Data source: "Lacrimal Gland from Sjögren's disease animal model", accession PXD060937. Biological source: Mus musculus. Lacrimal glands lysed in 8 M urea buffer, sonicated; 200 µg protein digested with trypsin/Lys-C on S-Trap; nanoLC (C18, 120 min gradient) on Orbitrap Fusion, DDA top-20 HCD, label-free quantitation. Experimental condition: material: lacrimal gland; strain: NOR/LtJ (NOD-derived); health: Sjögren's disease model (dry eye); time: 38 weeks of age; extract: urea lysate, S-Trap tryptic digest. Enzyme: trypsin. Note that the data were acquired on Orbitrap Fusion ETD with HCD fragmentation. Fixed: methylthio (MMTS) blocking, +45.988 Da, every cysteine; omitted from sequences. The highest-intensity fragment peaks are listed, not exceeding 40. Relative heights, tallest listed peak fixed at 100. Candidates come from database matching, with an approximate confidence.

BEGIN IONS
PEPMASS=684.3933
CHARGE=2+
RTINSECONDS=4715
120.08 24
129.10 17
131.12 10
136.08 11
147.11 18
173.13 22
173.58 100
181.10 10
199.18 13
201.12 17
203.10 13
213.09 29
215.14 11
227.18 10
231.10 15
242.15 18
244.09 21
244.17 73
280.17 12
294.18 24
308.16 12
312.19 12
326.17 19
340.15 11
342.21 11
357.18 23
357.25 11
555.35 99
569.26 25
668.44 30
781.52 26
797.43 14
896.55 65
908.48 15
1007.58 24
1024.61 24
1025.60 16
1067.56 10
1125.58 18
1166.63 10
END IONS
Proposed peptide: ETLQDLLPTLPK [99%]
Formula: C62H106N14O20
Error: +0.9 ppm
Cleavages seen: 9 of 11
Source protein: SEC14-like protein 4 (Sec14l4, Q8R0F9)
Position in protein: 21-32
Precursor neutral mass: 1366.772 Da
Labelled peaks:
ion	m/z
y1	147.11
y2	244.17
y3	357.25
y5	555.35
y6	668.44
y7	781.52
y8	896.55
y9	1024.61
b2	231.10
y1-H2O	129.10
y9-NH3	1007.58
b2-H2O	213.09
b3-H2O	326.17
b5-H2O	569.26
a2	203.10
internal LL-CO	199.18
internal TL	215.14
internal LL	227.18
internal LQ	242.15
internal QD	244.09
internal LPT-H2O	294.18
internal LPT	312.19
internal DLL	342.21
internal LQD	357.18